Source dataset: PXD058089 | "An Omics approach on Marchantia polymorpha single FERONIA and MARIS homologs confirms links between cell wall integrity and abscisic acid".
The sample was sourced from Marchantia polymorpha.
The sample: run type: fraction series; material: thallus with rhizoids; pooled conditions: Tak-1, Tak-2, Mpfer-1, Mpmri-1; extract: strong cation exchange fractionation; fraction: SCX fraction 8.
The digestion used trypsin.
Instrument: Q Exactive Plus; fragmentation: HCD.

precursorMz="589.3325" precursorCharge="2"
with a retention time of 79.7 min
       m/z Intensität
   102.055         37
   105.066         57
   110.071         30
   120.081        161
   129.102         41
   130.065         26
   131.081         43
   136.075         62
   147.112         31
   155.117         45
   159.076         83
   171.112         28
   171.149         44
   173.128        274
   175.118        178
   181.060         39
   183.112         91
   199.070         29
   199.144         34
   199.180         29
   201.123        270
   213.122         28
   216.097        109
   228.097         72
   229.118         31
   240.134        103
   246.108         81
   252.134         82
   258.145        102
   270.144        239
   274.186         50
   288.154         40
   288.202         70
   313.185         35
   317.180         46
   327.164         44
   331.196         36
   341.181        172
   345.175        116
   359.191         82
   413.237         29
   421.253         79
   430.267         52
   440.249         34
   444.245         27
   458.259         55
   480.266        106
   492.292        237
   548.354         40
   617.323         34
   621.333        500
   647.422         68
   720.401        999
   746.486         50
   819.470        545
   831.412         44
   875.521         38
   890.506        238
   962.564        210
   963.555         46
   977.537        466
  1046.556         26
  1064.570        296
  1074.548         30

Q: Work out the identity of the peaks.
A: E immonium at 102.06, F immonium at 120.08, internal-SA-CO at 131.08, internal-SA at 159.08, internal-AV at 171.11, internal-VV-CO at 171.15, a2+ at 173.13, y1+ at 175.12, b2-H2O+ at 183.11, internal-VV at 199.14, b2+ at 201.12, internal-SSA-H2O at 228.10, internal-VE at 229.12, internal-SAV-H2O at 240.13, internal-SSA at 246.11, internal-SAV at 258.15, b3-H2O+ at 270.14, y2+ at 274.19, b3+ at 288.15, a4+ at 331.20, b4-H2O+ at 341.18, internal-SSAV at 345.18, b4+ at 359.19, y3+ at 421.25, a5+ at 430.27, b5-H2O+ at 440.25, b5+ at 458.26, y9-H2O++ at 480.27, y4+ at 492.29, y5+ at 621.33, y6+ at 720.40, y7+ at 819.47, y8+ at 890.51, y9+ at 977.54, y10-H2O+ at 1046.56, y10+ at 1064.57

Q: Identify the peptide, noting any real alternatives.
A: LSSAVVEAFVR
Estimated probability: 0.99
Also possible: -

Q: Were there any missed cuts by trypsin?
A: No missed sites.

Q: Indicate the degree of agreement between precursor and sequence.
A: The error is +0.1 ppm, given a calculated m/z of 589.3324.

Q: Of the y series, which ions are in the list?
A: y1, y2, y3, y4, y5, y6, y7, y8, y9 and y10.

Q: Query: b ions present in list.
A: b2, b3, b4 and b5.